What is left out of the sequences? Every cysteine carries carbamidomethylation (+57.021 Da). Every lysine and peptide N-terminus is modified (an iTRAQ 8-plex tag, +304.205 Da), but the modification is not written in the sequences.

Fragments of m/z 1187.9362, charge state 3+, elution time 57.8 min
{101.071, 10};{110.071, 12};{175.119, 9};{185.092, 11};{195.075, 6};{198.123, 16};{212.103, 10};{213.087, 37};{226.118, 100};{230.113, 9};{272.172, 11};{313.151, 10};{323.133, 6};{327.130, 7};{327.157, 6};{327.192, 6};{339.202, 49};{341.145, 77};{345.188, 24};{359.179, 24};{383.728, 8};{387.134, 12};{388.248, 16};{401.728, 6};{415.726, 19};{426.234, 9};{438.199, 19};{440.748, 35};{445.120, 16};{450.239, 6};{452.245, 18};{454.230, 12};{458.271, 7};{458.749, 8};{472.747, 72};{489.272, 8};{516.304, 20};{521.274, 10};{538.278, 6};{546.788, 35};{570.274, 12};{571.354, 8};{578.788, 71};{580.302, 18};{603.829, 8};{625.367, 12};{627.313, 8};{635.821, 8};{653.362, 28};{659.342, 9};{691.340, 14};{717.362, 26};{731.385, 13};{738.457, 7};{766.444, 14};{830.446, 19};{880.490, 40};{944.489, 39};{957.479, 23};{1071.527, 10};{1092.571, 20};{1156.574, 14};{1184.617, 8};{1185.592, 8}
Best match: M[Oxidation]QHLNPDPQLIPDQITTDINPECLVSPR
Conf.: secure, 99%
Modifications: oxidation on M1
Precursor mass error: -1.2 ppm
Cleavages seen: 17 of 27
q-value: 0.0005
Protein: FERM domain containing kindlin 2 (Fermt2, A0A8I6G699)
Protein positions: 745-772
Neutral mass: 3560.787 Da
Order not shown by the fragments: L10-D18, P21-E22, V25-S26
Explained peaks: {"101.071": "imm. Q", "110.071": "imm. H", "175.119": "y(1)+", "272.172": "y(2)+", "327.130": "internal-NPD", "339.202": "internal-PQL", "341.145": "internal-DPQ", "387.134": "internal-PEC", "415.726": "b(4)++", "438.199": "internal-PDPQ", "452.245": "b(1)+", "454.230": "internal-DPQL", "458.271": "y(4)+", "472.747": "b(5)++", "516.304": "b(2)-CH4SO+", "521.274": "b(6)++", "570.274": "b(7)-NH3++", "571.354": "y(5)+", "578.788": "b(7)++", "580.302": "b(2)+", "627.313": "b(8)++", "653.362": "b(3)-CH4SO+", "691.340": "b(9)++", "717.362": "b(3)+", "731.385": "y(6)+", "766.444": "b(4)-CH4SO+", "830.446": "b(4)+", "880.490": "b(5)-CH4SO+", "944.489": "b(5)+", "957.479": "y(8)+", "1071.527": "y(9)+", "1092.571": "b(7)-CH4SO+", "1156.574": "b(7)+", "1184.617": "y(10)+"}

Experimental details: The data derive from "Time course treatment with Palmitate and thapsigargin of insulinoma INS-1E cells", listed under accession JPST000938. Material from Rattus rattus was analysed. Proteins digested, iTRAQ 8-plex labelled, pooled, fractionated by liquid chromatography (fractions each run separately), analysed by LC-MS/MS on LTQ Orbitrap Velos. Conditions of this sample: material: INS-1E insulinoma cells; strain: INS-1E. The digest was prepared with trypsin. Measured on LTQ Orbitrap Velos (HCD).